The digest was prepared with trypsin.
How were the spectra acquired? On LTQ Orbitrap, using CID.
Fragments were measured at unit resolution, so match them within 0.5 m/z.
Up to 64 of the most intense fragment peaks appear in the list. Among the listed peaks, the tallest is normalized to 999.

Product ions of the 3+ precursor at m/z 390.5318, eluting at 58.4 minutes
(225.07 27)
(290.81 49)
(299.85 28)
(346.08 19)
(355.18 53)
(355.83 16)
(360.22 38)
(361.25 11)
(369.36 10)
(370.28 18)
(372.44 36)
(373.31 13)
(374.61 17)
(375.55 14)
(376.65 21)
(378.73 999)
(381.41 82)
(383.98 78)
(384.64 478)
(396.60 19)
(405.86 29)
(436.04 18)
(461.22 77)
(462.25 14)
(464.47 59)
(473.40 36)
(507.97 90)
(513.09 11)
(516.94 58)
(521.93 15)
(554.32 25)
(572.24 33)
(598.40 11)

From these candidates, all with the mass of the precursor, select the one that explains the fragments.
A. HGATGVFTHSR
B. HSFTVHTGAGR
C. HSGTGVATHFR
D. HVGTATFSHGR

(B)
Counting the matched b and y ions gives 2 for A, 11 for B, 4 for C and 2 for D.

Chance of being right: 0.99
Peak labels: 384.64: parent-H2O+++, 507.97: y10-H2O++, 461.22: y5+, 516.94: y10++, 360.22: y4+, 572.24: b5+, 405.86: b7++, 299.85: y6++, 225.07: b2+, 554.32: b5-H2O+, 462.25: y5+ 13C, 361.25: y4+ 13C